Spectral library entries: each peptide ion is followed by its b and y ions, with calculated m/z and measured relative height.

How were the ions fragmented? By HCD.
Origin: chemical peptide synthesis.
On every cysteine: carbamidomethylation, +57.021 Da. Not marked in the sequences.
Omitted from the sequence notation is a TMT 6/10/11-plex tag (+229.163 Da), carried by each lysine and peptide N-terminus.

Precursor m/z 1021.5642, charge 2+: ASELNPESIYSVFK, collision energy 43
301.207 / 0.360 (b1)
376.276 / 0.390 (y1)
388.239 / 0.350 (b2)
517.282 / 1.000 (b3)
523.344 / 0.390 (y2)
622.413 / 0.110 (y3)
630.366 / 0.360 (b4)
709.445 / 0.170 (y4)
744.409 / 0.560 (b5)
841.462 / 0.030 (b6)
872.508 / 0.130 (y5)
970.504 / 0.080 (b7)
985.592 / 0.030 (y6)
1057.536 / 0.090 (b8)
1072.624 / 0.040 (y7)
1170.620 / 0.020 (b9)
1298.719 / 0.050 (y9)
1333.684 / 0.020 (b10)

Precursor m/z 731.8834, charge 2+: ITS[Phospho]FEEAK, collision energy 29
343.254 / 1.000 (b1)
376.276 / 0.590 (y1)
444.302 / 0.240 (b2)
447.313 / 0.330 (y2)
576.355 / 0.240 (y3)
705.398 / 0.300 (y4)
852.466 / 0.310 (y5)
887.411 / 0.100 (b5)
1016.454 / 0.080 (b6)
1087.491 / 0.080 (b7)

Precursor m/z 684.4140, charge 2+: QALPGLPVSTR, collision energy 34
175.119 / 0.420 (y1)
276.167 / 0.040 (y2)
358.229 / 0.760 (b1)
363.199 / 0.060 (y3)
429.266 / 1.000 (b2)
542.350 / 1.000 (b3)
559.320 / 0.210 (y5)
672.404 / 0.020 (y6)
696.424 / 0.280 (b5)
729.425 / 0.070 (y7)
809.508 / 0.410 (b6)
826.478 / 0.940 (y8)
939.562 / 0.170 (y9)
1005.629 / 0.050 (b8)
1010.599 / 0.240 (y10)

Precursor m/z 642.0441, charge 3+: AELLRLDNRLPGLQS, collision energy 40
106.050 / 0.120 (y1)
234.108 / 0.150 (y2)
301.207 / 0.130 (b1)
347.193 / 0.030 (y3)
406.763 / 0.200 (b5^2+)
430.250 / 0.400 (b2)
463.305 / 0.050 (b6^2+)
501.267 / 0.300 (y5)
520.819 / 1.000 (b7^2+)
543.334 / 0.460 (b3)
577.840 / 0.140 (b8^2+)
614.351 / 0.060 (y6)
655.891 / 0.090 (b9^2+)
656.418 / 0.230 (b4)
691.399 / 0.040 (y12^2+)
712.433 / 0.020 (b10^2+)
747.941 / 0.100 (y13^2+)
770.452 / 0.040 (y7)
789.470 / 0.060 (b12^2+)
812.462 / 0.070 (y14^2+)
846.012 / 0.020 (b13^2+)
884.495 / 0.920 (y8)
999.522 / 0.050 (y9)
1040.630 / 0.030 (b7)
1112.606 / 0.090 (y10)
1154.673 / 0.020 (b8)

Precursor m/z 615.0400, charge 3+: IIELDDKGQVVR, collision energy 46
175.119 / 1.000 (y1)
187.132 / 0.050 (y3^2+)
274.187 / 0.140 (y2)
343.254 / 0.870 (b1)
373.256 / 0.080 (y3)
456.338 / 0.450 (b2)
458.301 / 0.290 (y6^2+)
501.314 / 0.050 (y4)
515.814 / 0.180 (y7^2+)
558.336 / 0.190 (y5)
573.327 / 0.030 (y8^2+)
585.381 / 0.720 (b3)
629.869 / 0.070 (y9^2+)
643.392 / 0.110 (b7^2+)
671.903 / 0.170 (b8^2+)
694.391 / 0.050 (y10^2+)
698.465 / 0.130 (b4)
735.932 / 0.150 (b9^2+)
750.933 / 0.060 (y11^2+)
813.492 / 0.240 (b5)
915.594 / 0.150 (y6)
928.519 / 0.270 (b6)
1030.621 / 0.080 (y7)
1145.648 / 0.040 (y8)
1258.732 / 0.040 (y9)
1387.774 / 0.050 (y10)
1500.858 / 0.020 (y11)

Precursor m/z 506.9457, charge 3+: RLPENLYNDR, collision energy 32
175.119 / 0.810 (y1)
193.639 / 0.090 (b1^2+)
250.181 / 0.040 (b2^2+)
284.130 / 0.010 (y4^2+)
290.146 / 0.020 (y2)
298.708 / 0.020 (b3^2+)
340.672 / 0.030 (y5^2+)
363.229 / 0.200 (b4^2+)
386.271 / 0.030 (b1)
404.189 / 0.160 (y3)
420.250 / 0.190 (b5^2+)
476.793 / 0.240 (b6^2+)
499.355 / 0.020 (b2)
510.741 / 0.020 (y8^2+)
558.324 / 0.210 (b7^2+)
567.252 / 0.350 (y4)
615.346 / 0.200 (b8^2+)
672.859 / 1.000 (b9^2+)
680.336 / 0.200 (y5)
725.451 / 0.020 (b4)
794.379 / 0.180 (y6)
923.422 / 0.030 (y7)
952.578 / 0.030 (b6)
1020.474 / 0.080 (y8)
1133.559 / 0.010 (y9)

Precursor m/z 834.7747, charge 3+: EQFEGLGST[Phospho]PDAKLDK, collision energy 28
359.213 / 0.040 (b1)
376.276 / 0.140 (y1)
481.326 / 0.040 (y4^2+)
487.271 / 0.040 (b2)
491.303 / 0.020 (y2)
516.845 / 0.400 (y5^2+)
604.387 / 0.020 (y3)
622.884 / 1.000 (y7^2+)
634.340 / 0.020 (b3)
763.382 / 0.050 (b4)
785.418 / 0.040 (y10^2+)
820.404 / 0.020 (b5)
870.471 / 0.020 (y12^2+)
933.488 / 0.030 (b6)
949.969 / 0.020 (b13^2+)
990.509 / 0.020 (b7)
1006.511 / 0.010 (b14^2+)
1064.024 / 0.030 (b15^2+)
1470.635 / 0.020 (b11)

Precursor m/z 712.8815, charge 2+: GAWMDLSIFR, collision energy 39
175.119 / 0.630 (y1)
287.192 / 0.200 (b1)
322.187 / 0.090 (y2)
358.229 / 0.280 (b2)
435.271 / 0.050 (y3)
522.303 / 0.070 (y4)
544.308 / 0.290 (b3)
635.388 / 1.000 (y5)
675.349 / 0.180 (b4)
750.414 / 0.090 (y6)
790.376 / 0.930 (b5)
881.455 / 0.090 (y7)
903.460 / 0.200 (b6)
990.492 / 0.340 (b7)
1067.534 / 0.080 (y8)
1103.576 / 0.050 (b8)
1138.571 / 0.050 (y9)
1250.644 / 0.080 (b9)

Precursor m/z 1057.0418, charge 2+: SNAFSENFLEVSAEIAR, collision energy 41
175.119 / 1.000 (y1)
246.156 / 0.210 (y2)
317.202 / 0.630 (b1)
359.240 / 0.510 (y3)
431.245 / 1.000 (b2)
488.283 / 0.090 (y4)
502.282 / 0.810 (b3)
559.320 / 0.140 (y5)
646.352 / 0.260 (y6)
649.351 / 0.670 (b4)
736.383 / 0.370 (b5)
745.420 / 0.480 (y7)
865.425 / 0.400 (b6)
874.463 / 0.170 (y8)
979.468 / 0.640 (b7)
987.547 / 0.140 (y9)
1126.537 / 0.350 (b8)
1134.615 / 0.140 (y10)
1239.621 / 0.070 (b9)
1248.658 / 0.170 (y11)
1368.663 / 0.120 (b10)
1377.701 / 0.060 (y12)
1464.733 / 0.110 (y13)

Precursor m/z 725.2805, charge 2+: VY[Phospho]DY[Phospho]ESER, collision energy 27
175.119 / 0.970 (y1)
304.162 / 0.210 (y2)
329.239 / 0.400 (b1)
391.194 / 0.580 (y3)
520.236 / 0.050 (y4)
572.268 / 0.090 (b2)
687.295 / 1.000 (b3)
763.266 / 0.760 (y5)
878.293 / 0.060 (y6)
930.325 / 0.090 (b4)
1059.367 / 0.390 (b5)
1121.322 / 0.200 (y7)
1146.400 / 0.060 (b6)
1275.442 / 0.300 (b7)

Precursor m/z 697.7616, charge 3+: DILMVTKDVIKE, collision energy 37
345.197 / 0.600 (b1)
458.281 / 0.350 (b2)
505.318 / 0.325 (y2)
571.365 / 0.450 (b3)
595.381 / 0.100 (y6^2+)
618.402 / 0.250 (y3)
630.393 / 0.175 (b7^2+)
645.905 / 0.250 (y7^2+)
687.907 / 1.000 (b8^2+)
695.440 / 0.225 (y8^2+)
702.406 / 0.375 (b4)
717.471 / 0.475 (y4)
737.441 / 0.325 (b9^2+)
760.960 / 0.300 (y9^2+)
793.983 / 0.275 (b10^2+)
801.474 / 0.250 (b5)
817.502 / 0.375 (y10^2+)
832.498 / 0.250 (y5)
874.044 / 0.350 (y11^2+)
902.522 / 0.100 (b6)
1189.756 / 0.050 (y6)
1290.803 / 0.075 (y7)
1374.807 / 0.050 (b8)
1389.872 / 0.025 (y8)

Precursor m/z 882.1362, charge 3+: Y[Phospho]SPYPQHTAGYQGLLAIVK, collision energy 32
376.276 / 0.590 (y1)
473.200 / 0.080 (b1)
475.344 / 0.560 (y2)
560.232 / 0.130 (b2)
588.428 / 0.440 (y3)
591.763 / 0.250 (b7^2+)
642.287 / 0.170 (b8^2+)
659.465 / 0.710 (y4)
677.805 / 0.150 (b9^2+)
706.316 / 0.420 (b10^2+)
772.549 / 0.480 (y5)
787.848 / 0.320 (b11^2+)
800.475 / 0.180 (y13^2+)
820.348 / 1.000 (b4)
851.877 / 0.300 (b12^2+)
880.388 / 0.350 (b13^2+)
913.030 / 0.210 (y15^2+)
936.930 / 0.460 (b14^2+)
942.655 / 0.430 (y7)
993.472 / 0.340 (b15^2+)
1028.990 / 0.220 (b16^2+)
1045.459 / 0.420 (b6)
1070.714 / 0.210 (y8)
1085.532 / 0.110 (b17^2+)
1233.777 / 0.090 (y9)
1290.798 / 0.220 (y10)
1361.835 / 0.240 (y11)
1462.883 / 0.150 (y12)

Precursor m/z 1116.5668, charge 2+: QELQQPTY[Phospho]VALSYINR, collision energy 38
175.119 / 0.380 (y1)
289.162 / 0.170 (y2)
358.229 / 0.590 (b1)
402.246 / 0.140 (y3)
487.271 / 1.000 (b2)
565.309 / 0.160 (y4)
600.355 / 0.540 (b3)
640.308 / 0.090 (y10^2+)
652.341 / 0.230 (y5)
728.414 / 0.760 (b4)
765.425 / 0.110 (y6)
836.462 / 0.160 (y7)
856.473 / 0.810 (b5)
935.531 / 0.080 (y8)
1054.573 / 0.070 (b7)
1178.561 / 0.030 (y9)
1376.661 / 0.420 (y11)
1396.671 / 0.040 (b9)
1745.862 / 0.030 (y14)

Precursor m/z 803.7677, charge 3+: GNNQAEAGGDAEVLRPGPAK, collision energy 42
272.686 / 0.150 (y3^2+)
287.192 / 0.300 (b1)
301.197 / 0.030 (y4^2+)
349.724 / 0.100 (y5^2+)
376.276 / 0.460 (y1)
401.235 / 0.350 (b2)
427.774 / 0.050 (y6^2+)
447.313 / 0.100 (y2)
484.316 / 0.040 (y7^2+)
515.278 / 0.430 (b3)
533.850 / 0.200 (y8^2+)
544.366 / 0.310 (y3)
601.387 / 0.320 (y4)
633.890 / 0.490 (y10^2+)
643.336 / 0.510 (b4)
691.404 / 0.020 (y11^2+)
698.440 / 1.000 (y5)
714.373 / 0.300 (b5)
719.914 / 0.020 (y12^2+)
748.425 / 0.060 (y13^2+)
783.944 / 0.100 (y14^2+)
843.416 / 0.370 (b6)
848.465 / 0.050 (y15^2+)
854.541 / 0.030 (y6)
856.432 / 0.040 (b15^2+)
883.984 / 0.030 (y16^2+)
914.453 / 0.130 (b7)
967.625 / 0.040 (y7)
971.474 / 0.050 (b8)
1028.496 / 0.040 (b9)
1066.693 / 0.040 (y8)
1143.523 / 0.170 (b10)
1195.736 / 0.020 (y9)
1214.560 / 0.040 (b11)
1266.773 / 0.100 (y10)
1343.603 / 0.090 (b12)
1381.800 / 0.010 (y11)
1438.822 / 0.020 (y12)
1442.671 / 0.010 (b13)
1495.843 / 0.040 (y13)
1566.880 / 0.040 (y14)
1766.960 / 0.020 (y16)